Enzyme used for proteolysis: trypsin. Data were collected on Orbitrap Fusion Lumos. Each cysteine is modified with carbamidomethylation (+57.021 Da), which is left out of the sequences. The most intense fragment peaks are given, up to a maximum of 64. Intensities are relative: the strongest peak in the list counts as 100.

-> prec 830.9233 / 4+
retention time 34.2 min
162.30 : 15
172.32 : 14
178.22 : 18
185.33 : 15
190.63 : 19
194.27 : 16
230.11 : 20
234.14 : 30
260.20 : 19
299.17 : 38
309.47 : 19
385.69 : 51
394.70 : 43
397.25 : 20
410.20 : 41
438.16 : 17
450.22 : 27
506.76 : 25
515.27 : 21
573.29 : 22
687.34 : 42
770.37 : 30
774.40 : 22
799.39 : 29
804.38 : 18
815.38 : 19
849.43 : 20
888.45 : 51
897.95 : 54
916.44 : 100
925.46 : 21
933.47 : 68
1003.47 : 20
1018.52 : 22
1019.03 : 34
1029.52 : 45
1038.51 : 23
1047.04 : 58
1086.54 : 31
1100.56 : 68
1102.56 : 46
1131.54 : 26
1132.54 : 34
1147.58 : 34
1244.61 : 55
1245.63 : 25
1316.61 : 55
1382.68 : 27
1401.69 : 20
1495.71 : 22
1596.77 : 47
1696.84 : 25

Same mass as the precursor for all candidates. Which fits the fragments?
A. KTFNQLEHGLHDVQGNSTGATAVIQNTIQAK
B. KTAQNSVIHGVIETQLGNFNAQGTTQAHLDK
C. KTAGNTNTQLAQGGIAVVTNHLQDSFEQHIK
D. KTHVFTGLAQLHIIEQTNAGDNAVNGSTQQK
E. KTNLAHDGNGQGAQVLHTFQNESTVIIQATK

C fits best. How many b and y ions does each candidate match? 0 for A, 0 for B, 19 for C, 0 for D and 0 for E.

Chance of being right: 99%
Labelled peaks: {"b9": 916.44, "y16²⁺": 933.47, "b11": 1100.56, "y19²⁺": 1047.04, "y10": 1244.61, "y15²⁺": 897.95, "b8-H2O²⁺": 385.69, "y7": 888.45, "y13": 1596.77, "y20-NH3²⁺": 1102.56, "b10": 1029.52, "b8²⁺": 394.70, "b7": 687.34, "GGIA internal": 299.17, "b8-H2O": 770.37, "y9": 1131.54, "b10-NH3²⁺": 506.76, "y19-NH3²⁺": 1038.51, "b6": 573.29, "y12": 1495.71, "y18²⁺": 1018.52, "b10²⁺": 515.27, "y8": 1003.47, "TQ internal": 230.11, "y3": 397.25, "y2": 260.20}